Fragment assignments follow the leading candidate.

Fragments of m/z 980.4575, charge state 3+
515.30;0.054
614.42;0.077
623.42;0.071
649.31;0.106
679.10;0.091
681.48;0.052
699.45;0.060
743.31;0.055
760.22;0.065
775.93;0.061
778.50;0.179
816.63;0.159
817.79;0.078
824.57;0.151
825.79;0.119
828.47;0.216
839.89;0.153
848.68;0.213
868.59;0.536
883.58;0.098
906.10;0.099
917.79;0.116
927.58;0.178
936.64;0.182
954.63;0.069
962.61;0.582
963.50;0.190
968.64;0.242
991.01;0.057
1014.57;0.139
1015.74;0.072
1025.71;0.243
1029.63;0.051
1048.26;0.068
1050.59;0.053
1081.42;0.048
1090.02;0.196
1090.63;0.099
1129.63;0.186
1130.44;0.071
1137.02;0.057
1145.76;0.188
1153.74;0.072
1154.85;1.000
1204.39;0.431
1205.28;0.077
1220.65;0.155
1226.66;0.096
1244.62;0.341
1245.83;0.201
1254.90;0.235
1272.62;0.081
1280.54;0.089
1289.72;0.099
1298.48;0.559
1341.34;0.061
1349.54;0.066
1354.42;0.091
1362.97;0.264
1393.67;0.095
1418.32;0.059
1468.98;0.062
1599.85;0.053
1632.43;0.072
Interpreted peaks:
mz,ion
699.45,y6
828.47,y7
927.58,y8
1014.57,y9
1129.63,y10
1244.62,y11
1599.85,y14
868.59,y15++
1025.71,y18++
1090.02,y19++
1154.85,y20++
1204.39,y21++
1254.90,y22++
1298.48,y23++
1362.97,y24++
848.68,b15++
906.10,b16++
1220.65,b22++
1349.54,b24++
681.48,y6-H2O
1226.66,y11-H2O
1145.76,y20-H2O++
515.30,b5-H2O
614.42,b6-H2O
743.31,b7-H2O
954.63,b17-H2O++
1015.74,y9 M+1
1130.44,y10 M+1
Ranked matches: {"NTESTVEETNVK[Label:13C(6)15N(2)]QNIDDSVEQAEESK[Label:13C(6)15N(2)]": "99%"}
Modified residues: a heavy SILAC label on K12 and a heavy SILAC label on K26
Molecular formula: C105[13C]12H191N29[15N]4O54
Calculated mass: 2938.3498 Da
Error: +0.3 ppm
Intensity explained: 59%
Cleavages seen: 17 of 25
From protein: Protein GrpE (grpE, A6QHC4)
Residues: 11-36
Species: Staphylococcus aureus
Stretches of unproven order: N1-T2, T9-V11, Q13-I15, Q21-A22, S25-K26

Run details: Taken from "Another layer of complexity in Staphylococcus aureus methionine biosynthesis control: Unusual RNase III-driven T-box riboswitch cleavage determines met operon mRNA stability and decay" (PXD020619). The sample was sourced from Staphylococcus aureus subsp. aureus str. Newman. Proteolytic enzyme: trypsin. Fragments were measured at unit resolution, so match them within 0.5 m/z.